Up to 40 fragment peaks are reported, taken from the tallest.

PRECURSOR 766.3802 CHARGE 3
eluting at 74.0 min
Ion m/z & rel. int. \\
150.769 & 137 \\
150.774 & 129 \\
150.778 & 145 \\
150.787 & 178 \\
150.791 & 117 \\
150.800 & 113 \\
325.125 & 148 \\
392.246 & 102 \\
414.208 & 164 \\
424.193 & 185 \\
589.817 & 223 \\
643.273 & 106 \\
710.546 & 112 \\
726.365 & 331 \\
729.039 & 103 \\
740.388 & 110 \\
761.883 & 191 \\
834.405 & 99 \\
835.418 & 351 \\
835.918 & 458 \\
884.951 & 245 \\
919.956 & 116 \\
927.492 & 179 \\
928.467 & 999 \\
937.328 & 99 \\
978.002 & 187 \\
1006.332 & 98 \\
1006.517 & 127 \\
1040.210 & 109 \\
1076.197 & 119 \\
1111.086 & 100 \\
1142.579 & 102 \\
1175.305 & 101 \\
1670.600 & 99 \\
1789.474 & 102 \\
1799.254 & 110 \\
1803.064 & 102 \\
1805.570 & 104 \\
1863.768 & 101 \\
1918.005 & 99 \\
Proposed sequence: GGGGGGVSVFAASDRPTVVYSSNR
Assignment confidence: strong
Other candidates: none in contention
Modified residues: none; Formula: C97H153N31O34; Monoisotopic mass: 2296.1196 Da; Matched intensity: 52%; Cleavages seen: 8 of 23; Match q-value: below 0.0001; Protein match: DNA damage-binding protein 1 (CHLRE_10g432000v5, A0A2K3D9X5); Taxon: Chlamydomonas reinhardtii; Measured neutral mass: 2296.119 Da; Residues whose order the peaks leave open: A12-D14, R15-R24
Matched peaks:
589.82	y10++
726.37	y13++
761.88	y14++
835.42	y15++
884.95	y16++
928.47	y17++
978.00	y18++
1006.52	y19++
919.96	y17-NH3++
325.13	b6-H2O
424.19	b7-H2O
835.92	y15++ M+1

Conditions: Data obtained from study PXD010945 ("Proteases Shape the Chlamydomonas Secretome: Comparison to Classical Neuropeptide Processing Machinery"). Sampled organism(s): Chlamydomonas reinhardtii. Experimental condition: material: soluble secretome of mating gametes; extract: SDS-PAGE gel slice, tryptic digest. Peptides were generated by digestion with trypsin. Acquired on Orbitrap Fusion.